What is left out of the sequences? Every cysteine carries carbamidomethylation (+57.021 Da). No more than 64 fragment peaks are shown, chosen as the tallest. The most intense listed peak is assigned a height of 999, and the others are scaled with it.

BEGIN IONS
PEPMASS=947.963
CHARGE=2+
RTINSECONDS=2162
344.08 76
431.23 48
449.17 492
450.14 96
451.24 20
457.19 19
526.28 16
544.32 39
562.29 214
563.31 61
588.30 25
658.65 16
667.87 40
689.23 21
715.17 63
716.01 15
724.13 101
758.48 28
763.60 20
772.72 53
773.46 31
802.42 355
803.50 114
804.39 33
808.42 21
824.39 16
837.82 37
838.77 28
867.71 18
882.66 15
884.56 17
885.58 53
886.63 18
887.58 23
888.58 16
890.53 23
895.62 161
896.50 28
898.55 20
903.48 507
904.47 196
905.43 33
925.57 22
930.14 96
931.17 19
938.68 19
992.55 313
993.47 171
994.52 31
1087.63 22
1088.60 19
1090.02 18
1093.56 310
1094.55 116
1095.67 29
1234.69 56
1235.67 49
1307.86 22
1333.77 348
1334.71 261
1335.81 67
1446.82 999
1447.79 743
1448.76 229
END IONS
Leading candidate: RTGSGETITPSFVLPMDS - firm
Modified residues: none
Theoretical neutral mass: 1893.9142 Da
Cleavages seen: 8 of 17
Taxon: Mycobacterium tuberculosis
Neutral mass: 1893.911 Da
Matched peaks: 449.17 y4; 450.14 y4 iso1; 562.29 y5; 563.31 y5 iso1; 588.30 b6; 689.23 b7; 724.13 b14++; 802.42 b8; 803.50 b8 iso1; 808.42 y7; 885.58 b9-H2O; 886.63 b9-H2O iso1; 895.62 y8 or b17++; 903.48 b9; 904.47 b9 iso1; 992.55 y9; 993.47 y9 iso1; 1087.63 b11; 1088.60 b11 iso1; 1093.56 y10; 1094.55 y10 iso1; 1234.69 b12; 1235.67 b12 iso1; 1333.77 b13; 1334.71 b13 iso1; 1446.82 b14; 1447.79 b14 iso1

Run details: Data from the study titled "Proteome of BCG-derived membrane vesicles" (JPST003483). Sample species: Mycobacterium tuberculosis variant bovis BCG. Sample details: strain: BCG; material: membrane vesicles; extract: SDS-PAGE in-gel tryptic digest. Enzymatic digestion was performed using trypsin. Data acquired on LTQ Orbitrap Velos Pro. Fragment m/z values are accurate only to about 0.5.